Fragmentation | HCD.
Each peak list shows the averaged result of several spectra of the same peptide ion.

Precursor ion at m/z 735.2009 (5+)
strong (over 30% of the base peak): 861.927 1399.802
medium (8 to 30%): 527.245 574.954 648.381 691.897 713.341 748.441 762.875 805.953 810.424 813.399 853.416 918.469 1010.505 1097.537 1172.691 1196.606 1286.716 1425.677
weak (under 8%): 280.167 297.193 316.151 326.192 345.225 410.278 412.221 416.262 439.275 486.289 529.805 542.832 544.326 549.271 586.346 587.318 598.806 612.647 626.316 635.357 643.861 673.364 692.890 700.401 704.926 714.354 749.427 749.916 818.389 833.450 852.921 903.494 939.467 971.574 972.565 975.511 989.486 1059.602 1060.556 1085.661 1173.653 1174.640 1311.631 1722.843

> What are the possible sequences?
DISPQAPTHILIIPNILIPTVNDVSAEHEQALGR
Est. probability: 99%

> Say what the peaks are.
b3 316.151, y3 345.225, int(PTVN) 412.221, y4 416.262, int(PTVND) 527.245, y5 544.326, y10^2+ 549.271, y16^3+ 574.954, b11^2+ 587.318, y11^2+ 598.806, y17^3+ 612.647, int(PTVNDV) 626.316, b12^2+ 643.861, y6 673.364, b13-17^2+ 691.897, b13^2+ 700.401, y13^2+ 713.341, y14^2+ 762.875, b15^2+ 805.953, y15^2+ 813.399, y16-18^2+ 852.921, y16-17^2+ 853.416, y16^2+ 861.927, y17^2+ 918.469, y8 939.467, y9 1010.505, y10 1097.537, y11 1196.606, b12 1286.716, y12 1311.631, b13 1399.802, y13 1425.677, y16 1722.843

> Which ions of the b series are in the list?
b3, b11, b12, b13 and b15.

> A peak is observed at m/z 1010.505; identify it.
The m/z 1010.505 peak is y9, meaning the last 9 residues (AEHEQALGR), charge 1+.

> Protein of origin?
Purine nucleoside phosphoramidase (hinT, P0ACE7), residues 31 to 64.